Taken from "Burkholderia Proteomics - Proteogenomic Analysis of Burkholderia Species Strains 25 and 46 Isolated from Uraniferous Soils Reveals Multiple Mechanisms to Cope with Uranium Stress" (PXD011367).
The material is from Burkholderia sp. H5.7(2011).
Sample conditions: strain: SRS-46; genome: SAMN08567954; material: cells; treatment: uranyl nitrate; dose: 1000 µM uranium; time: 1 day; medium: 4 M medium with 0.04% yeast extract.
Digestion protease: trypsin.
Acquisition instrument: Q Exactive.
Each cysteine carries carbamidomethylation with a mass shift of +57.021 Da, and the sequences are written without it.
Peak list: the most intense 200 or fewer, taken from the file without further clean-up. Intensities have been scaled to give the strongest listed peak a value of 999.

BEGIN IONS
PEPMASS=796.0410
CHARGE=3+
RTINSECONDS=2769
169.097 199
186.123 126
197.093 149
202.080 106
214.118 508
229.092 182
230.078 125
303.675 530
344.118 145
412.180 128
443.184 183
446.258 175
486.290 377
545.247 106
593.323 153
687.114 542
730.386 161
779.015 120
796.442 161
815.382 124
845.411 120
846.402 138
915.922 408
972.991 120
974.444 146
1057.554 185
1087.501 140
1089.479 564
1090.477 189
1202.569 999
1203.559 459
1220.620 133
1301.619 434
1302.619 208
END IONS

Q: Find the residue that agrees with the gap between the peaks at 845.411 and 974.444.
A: It works out to 129.033, which fits glutamate (E) (residue mass 129.043).

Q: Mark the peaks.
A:
mz,ion
186.123,a(2)
197.093,b(2)-NH3
202.080,internal SN
214.118,b(2)
229.092,internal NN
230.078,internal ND
344.118,internal NND
443.184,b(4)
446.258,y(4)
545.247,y(9)^2
593.323,y(5)
730.386,y(6)
815.382,y(14)^2
845.411,y(7)
915.922,y(16)^2
974.444,y(8)
1089.479,y(9)
1090.477,y(9) 13C
1202.569,y(10)
1301.619,y(11)
1302.619,y(11) 13C

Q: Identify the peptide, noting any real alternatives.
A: VNNDLSNAEQVLDEDHFGLEK
Probability correct: 99%

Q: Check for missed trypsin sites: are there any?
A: No.